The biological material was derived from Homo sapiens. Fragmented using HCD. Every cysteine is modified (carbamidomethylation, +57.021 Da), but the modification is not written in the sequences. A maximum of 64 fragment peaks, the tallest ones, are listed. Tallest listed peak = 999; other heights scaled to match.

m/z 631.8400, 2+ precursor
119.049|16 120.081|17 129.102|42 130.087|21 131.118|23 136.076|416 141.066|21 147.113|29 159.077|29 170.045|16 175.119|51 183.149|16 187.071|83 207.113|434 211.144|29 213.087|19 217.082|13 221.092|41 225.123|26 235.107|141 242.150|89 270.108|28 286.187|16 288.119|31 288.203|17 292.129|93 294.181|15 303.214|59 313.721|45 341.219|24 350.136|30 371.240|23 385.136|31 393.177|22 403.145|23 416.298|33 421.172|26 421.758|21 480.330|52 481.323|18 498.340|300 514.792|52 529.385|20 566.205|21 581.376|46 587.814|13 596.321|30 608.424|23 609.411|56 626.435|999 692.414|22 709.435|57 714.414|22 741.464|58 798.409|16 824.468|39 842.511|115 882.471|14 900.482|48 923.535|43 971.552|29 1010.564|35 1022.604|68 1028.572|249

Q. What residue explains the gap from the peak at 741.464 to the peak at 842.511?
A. Delta = 101.047; match: threonine (T) (residue mass 101.048).

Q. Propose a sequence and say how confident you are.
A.
- AYGETDPLIRK [0.99]

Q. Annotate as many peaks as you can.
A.
| m/z | ion |
|---|---|
| 147.113 | y1 |
| 303.214 | y2 |
| 416.298 | y3 |
| 529.385 | y4 |
| 626.435 | y5 |
| 313.721 | y5 2+ |
| 741.464 | y6 |
| 842.511 | y7 |
| 421.758 | y7 2+ |
| 971.552 | y8 |
| 1028.572 | y9 |
| 514.792 | y9 2+ |
| 596.321 | y10 2+ |
| 235.107 | b2 |
| 292.129 | b3 |
| 421.172 | b4 |
| 129.102 | y1-H2O |
| 130.087 | y1-NH3 |
| 286.187 | y2-NH3 |
| 609.411 | y5-NH3 |
| 1010.564 | y9-H2O |
| 587.814 | y10-NH3 2+ |
| 207.113 | a2 |
| 393.177 | a4 |
| 159.077 | GE-CO internal |
| 183.149 | PL-CO internal |
| 187.071 | GE internal |
| 211.144 | PL internal |
| 213.087 | DP internal |
| 217.082 | TD internal |
| 221.092 | YG internal |
| 270.108 | GET-H2O internal |
| 288.119 | GET internal |
| 350.136 | YGE internal |
| 403.145 | GETD internal |
| 480.330 | PLIR internal |
| 136.076 | imm(Y) |

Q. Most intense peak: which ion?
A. The annotation at m/z 626.435 is y5, which stands for the last 5 residues (PLIRK), charge 1+.